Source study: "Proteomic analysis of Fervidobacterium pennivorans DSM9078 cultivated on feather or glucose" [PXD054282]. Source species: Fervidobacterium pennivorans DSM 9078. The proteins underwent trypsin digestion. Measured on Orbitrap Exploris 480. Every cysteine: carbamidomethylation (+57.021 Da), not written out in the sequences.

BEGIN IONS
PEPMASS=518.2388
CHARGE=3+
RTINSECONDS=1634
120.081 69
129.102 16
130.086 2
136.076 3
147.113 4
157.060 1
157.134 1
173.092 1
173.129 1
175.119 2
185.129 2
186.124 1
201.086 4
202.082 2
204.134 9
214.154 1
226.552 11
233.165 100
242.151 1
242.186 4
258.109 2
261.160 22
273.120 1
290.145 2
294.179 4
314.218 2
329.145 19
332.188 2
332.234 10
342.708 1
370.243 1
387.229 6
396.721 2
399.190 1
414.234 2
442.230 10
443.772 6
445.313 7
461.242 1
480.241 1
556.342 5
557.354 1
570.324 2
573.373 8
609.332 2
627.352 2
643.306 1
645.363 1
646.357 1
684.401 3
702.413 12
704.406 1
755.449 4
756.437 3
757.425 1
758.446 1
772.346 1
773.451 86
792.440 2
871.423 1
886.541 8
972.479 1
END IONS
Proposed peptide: GGSNAGHTVEYGEFK
Match probability: 98%
Mods: none; Elemental formula: C67H97N19O24; Bonds covered: 8 of 14; Protein: Adenylosuccinate synthetase (purA, H9UDX1); Residues: 34-48; Species: Fervidobacterium pennivorans; Termini: one end was not made by the enzyme
Assignments: 147.113 = y1; 294.179 = y2; 480.241 = y4; 643.306 = y5; 772.346 = y6; 871.423 = y7; 972.479 = y8; 202.082 = b3; 129.102 = y1-H2O; 130.086 = y1-NH3; 120.081 = imm F; 136.076 = imm Y